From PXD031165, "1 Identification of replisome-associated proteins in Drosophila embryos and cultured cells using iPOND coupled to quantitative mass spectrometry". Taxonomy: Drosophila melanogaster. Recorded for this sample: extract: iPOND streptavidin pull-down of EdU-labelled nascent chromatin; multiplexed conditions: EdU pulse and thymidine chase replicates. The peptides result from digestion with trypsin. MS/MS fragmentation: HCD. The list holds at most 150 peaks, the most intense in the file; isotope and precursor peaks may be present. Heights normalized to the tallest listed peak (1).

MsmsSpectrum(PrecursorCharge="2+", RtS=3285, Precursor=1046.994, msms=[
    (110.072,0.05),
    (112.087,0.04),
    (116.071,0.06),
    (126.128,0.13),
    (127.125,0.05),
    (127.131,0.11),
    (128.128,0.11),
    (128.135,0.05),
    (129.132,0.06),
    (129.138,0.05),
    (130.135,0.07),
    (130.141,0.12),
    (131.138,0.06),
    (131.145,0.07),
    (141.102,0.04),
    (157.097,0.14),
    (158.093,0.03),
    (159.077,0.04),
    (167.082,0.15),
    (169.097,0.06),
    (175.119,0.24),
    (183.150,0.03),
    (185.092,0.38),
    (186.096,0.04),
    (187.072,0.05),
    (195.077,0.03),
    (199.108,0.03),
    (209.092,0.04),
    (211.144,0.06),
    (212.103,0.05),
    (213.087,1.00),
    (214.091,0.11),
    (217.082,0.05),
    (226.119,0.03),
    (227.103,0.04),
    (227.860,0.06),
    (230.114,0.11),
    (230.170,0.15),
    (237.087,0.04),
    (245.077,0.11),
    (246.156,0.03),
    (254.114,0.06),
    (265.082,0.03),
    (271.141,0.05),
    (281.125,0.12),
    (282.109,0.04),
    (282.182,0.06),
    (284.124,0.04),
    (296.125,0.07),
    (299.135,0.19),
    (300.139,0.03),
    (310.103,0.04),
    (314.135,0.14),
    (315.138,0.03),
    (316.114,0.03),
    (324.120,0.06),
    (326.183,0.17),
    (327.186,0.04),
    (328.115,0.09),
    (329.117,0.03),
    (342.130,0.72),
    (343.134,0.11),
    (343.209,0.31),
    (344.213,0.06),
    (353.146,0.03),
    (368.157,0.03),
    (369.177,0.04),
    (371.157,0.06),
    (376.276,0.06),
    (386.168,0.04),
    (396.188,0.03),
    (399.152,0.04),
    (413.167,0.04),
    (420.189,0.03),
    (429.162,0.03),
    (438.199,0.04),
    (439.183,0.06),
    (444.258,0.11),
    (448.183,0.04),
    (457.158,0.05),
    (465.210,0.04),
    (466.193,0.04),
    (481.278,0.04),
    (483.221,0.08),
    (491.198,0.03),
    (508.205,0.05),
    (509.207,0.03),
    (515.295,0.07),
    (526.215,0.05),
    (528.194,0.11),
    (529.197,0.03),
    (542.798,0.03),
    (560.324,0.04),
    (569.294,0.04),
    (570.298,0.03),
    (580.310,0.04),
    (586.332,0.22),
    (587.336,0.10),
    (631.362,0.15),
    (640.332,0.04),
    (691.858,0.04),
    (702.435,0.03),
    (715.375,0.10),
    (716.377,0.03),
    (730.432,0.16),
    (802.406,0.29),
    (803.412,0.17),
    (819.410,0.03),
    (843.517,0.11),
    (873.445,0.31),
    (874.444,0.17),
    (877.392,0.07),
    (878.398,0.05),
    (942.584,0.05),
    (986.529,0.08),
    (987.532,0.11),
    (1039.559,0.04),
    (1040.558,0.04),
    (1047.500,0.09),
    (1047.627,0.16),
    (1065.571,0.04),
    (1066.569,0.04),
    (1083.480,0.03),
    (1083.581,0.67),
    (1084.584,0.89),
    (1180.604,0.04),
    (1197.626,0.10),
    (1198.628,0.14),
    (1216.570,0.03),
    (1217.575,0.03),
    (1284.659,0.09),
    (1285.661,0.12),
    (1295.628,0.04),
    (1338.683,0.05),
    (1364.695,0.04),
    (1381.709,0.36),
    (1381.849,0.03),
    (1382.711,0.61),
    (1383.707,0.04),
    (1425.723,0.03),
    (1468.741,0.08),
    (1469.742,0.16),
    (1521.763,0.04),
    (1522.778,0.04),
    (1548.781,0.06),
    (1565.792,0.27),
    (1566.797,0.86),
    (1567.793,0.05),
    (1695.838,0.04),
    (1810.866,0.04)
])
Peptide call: ADPDEPSPSNPLASEAATPAR 0.99
PTMs: none; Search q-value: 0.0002; Protein: Aspartyl-tRNA synthetase, mitochondrial, isoform D (AspRS-m, M9PDL2); Protein positions: 1110-1130; Neutral mass: 2091.973 Da
Matched peaks: 112.09 (imm. R-NH3) | 126.13 (tag reporter) | 127.13 (tag reporter) | 127.13 (tag reporter) | 128.13 (tag reporter) | 128.14 (tag reporter) | 129.13 (tag reporter) | 129.14 (tag reporter) | 130.14 (tag reporter) | 130.14 (tag reporter) | 131.14 (tag reporter) | 131.15 (tag reporter) | 158.09 (y_1-NH3) | 159.08 (a_2) | 175.12 (y_1) | 187.07 (b_2) | 246.16 (y_2) | 281.13 (internal PSN-H2O) | 282.18 (internal PLA) | 284.12 (b_3) | 296.13 (internal EPS-H2O) | 299.14 (internal PSN) | 300.14 (internal PSN isotope) | 314.14 (internal EPS) | 315.14 (internal EPS isotope) | 324.12 (internal PDE-H2O) | 326.18 (y_3-NH3) | 327.19 (y_3-NH3 isotope) | 328.12 (internal DPD) | 329.12 (internal DPD isotope) | 342.13 (internal PDE) | 343.13 (internal PDE isotope) | 343.21 (y_3) | 344.21 (y_3 isotope) | 369.18 (internal PSPS) | 371.16 (a_4) | 386.17 (internal SPSN) | 396.19 (internal PSNP) | 399.15 (b_4) | 429.16 (internal DEPS) | 439.18 (internal PDEP) | 444.26 (y_4) | 457.16 (internal DPDE) | 483.22 (internal PSPSN) | 515.30 (y_5) | 526.22 (internal PDEPS) | 528.19 (b_5) | 529.20 (b_5 isotope) | 569.29 (internal PLASEA) | 570.30 (internal PLASEA isotope) | 580.31 (internal PSNPLA) | 586.33 (y_6) | 587.34 (y_6 isotope) | 715.38 (y_7) | 716.38 (y_7 isotope) | 802.41 (y_8) | 803.41 (y_8 isotope) | 873.45 (y_9) | 874.44 (y_9 isotope) | 986.53 (y_10) | 1065.57 (y_11-H2O) | 1066.57 (y_11-H2O isotope) | 1083.58 (y_11) | 1084.58 (y_11 isotope) | 1180.60 (y_12-NH3) | 1197.63 (y_12) | 1198.63 (y_12 isotope) | 1284.66 (y_13) | 1285.66 (y_13 isotope) | 1364.70 (y_14-NH3) | 1381.71 (y_14) | 1382.71 (y_14 isotope) | 1383.71 (y_14 2nd isotope) | 1468.74 (y_15) | 1548.78 (y_16-NH3) | 1565.79 (y_16)